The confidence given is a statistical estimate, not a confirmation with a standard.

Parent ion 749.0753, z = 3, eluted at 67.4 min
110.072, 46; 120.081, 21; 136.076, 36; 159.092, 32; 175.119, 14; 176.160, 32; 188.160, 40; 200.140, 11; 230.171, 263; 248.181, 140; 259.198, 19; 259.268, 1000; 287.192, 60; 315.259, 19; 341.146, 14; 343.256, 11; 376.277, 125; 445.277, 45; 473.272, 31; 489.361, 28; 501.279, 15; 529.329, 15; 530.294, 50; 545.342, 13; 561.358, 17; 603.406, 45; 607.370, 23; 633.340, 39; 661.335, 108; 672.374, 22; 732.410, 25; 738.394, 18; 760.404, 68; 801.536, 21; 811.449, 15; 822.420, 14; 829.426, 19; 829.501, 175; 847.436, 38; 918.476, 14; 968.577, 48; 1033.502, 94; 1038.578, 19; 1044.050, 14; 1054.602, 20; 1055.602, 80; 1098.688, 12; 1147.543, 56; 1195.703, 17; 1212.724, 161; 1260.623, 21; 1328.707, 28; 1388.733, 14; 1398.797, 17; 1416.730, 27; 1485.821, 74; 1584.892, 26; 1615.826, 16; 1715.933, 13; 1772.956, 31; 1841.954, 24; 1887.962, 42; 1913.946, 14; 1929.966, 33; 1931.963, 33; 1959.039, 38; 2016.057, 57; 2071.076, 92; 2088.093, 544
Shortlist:
* [TMT6plex]-GWGMVSADNIRPENLK[TMT6plex], probability 99%
Modifications: a TMT 6/10/11-plex tag on the N-terminus and a TMT 6/10/11-plex tag on K16; Mass error: -2.2 ppm; Matched intensity: 42%; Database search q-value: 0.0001; Protein: Putative sporulation hydrolase CotR (cotR, O06996); Protein's organism: Bacillus subtilis; Measured neutral mass: 2244.204 Da; Order not fixed by the main ion series: P12-E13
Interpreted peaks: 159.092 W immonium, 230.171 tag ion, 259.198 a1, 287.192 b1, 341.146 int PEN, 376.277 y1, 445.277 a2, 473.272 b2, 489.361 y2, 530.294 b3, 603.406 y3, 633.340 a4, 661.335 b4, 732.410 a5, 760.404 b5, 829.426 b6-H2O, 829.501 y5, 847.436 b6, 918.476 b7, 968.577 y6-NH3, 1033.502 b8, 1098.688 y7, 1147.543 b9, 1195.703 y8-NH3, 1212.724 y8, 1260.623 b10, 1388.733 a11, 1398.797 y10, 1416.730 b11, 1485.821 y11, 1584.892 y12, 1715.933 y13, 1772.956 y14, 1959.039 y15

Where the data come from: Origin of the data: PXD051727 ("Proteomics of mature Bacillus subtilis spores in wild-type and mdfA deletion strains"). The biological source of the sample is Bacillus subtilis PY79. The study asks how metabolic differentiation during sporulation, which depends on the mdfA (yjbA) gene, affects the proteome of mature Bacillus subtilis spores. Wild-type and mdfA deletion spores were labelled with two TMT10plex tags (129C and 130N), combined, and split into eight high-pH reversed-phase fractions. Protease for the digest: trypsin. Data acquired on Orbitrap Fusion.